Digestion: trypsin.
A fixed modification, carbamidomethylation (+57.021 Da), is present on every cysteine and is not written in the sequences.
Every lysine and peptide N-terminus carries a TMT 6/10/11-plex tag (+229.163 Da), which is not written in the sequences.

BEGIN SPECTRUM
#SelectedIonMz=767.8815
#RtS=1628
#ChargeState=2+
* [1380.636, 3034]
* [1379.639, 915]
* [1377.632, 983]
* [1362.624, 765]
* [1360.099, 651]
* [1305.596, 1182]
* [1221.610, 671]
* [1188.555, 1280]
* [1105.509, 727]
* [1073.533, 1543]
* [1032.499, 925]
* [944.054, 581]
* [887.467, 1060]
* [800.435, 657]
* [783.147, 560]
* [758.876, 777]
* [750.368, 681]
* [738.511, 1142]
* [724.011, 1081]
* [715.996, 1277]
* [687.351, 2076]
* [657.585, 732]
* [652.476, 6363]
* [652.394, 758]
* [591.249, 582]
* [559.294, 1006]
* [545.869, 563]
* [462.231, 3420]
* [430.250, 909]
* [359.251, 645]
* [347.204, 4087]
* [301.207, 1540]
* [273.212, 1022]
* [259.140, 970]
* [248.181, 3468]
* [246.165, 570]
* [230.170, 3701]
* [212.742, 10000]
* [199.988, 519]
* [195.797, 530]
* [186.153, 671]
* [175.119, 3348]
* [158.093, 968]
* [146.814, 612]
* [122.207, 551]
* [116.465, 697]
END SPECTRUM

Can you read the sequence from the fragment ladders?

Precursor neutral mass is 1533.748 Da (m/z 767.8815, charge state 2+).

In the y series, reading runs from the C-terminus and begins at water plus a proton (19.018):
y1 175.119: +156.101 = R
y3 347.204: +172.085 = perhaps A + T (order unknown)
y4 462.231: +115.027 = D
y(n) 1105.509: +643.278 = unidentified residues
Gap between the last y ion and the whole peptide (MH+): 429.25 = perhaps A + E, after taking off the terminal +229.16 (order unknown)

b series from the N-terminal end, starting value H+ (1.007):
b1 301.207: +300.200 = A with the terminal +229.16
b2 430.250: +129.043 = E
b3 559.294: +129.044 = E
b4 687.351: +128.057 = Q
b5 800.435: +113.084 = L/I
b6 887.467: +87.032 = S
b(n) 1073.533: +186.066 = perhaps W, or A + D, or E + G (order unknown)
b(n) 1188.555: +115.022 = D
Delta mass, final b ion to full peptide (MH+ minus water): 328.19 = unidentified residues

So far the sequence reads AEEQLS(186.066 Da)D(172.085 Da)R, with masses in place of the unread parts. Any L could be I.

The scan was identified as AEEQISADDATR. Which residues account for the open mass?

AD accounts for the 186.066 gap (calc. 186.064).
AT accounts for the 172.085 gap (calc. 172.085).
The whole peptide comes to 1533.747 Da, against 1533.748 measured.

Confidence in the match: very strong, 99%
Annotated peaks: 158.093 y1-NH3 | 175.119 y1 | 230.170 cleaved tag | 259.140 y2-NH3 | 273.212 a1 | 301.207 b1 | 347.204 y3 | 430.250 b2 | 462.231 y4 | 559.294 b3 | 687.351 b4 | 758.876 precursor-H2O 2+ | 800.435 b5 | 887.467 b6 | 1073.533 b8 | 1105.509 y10 | 1188.555 b9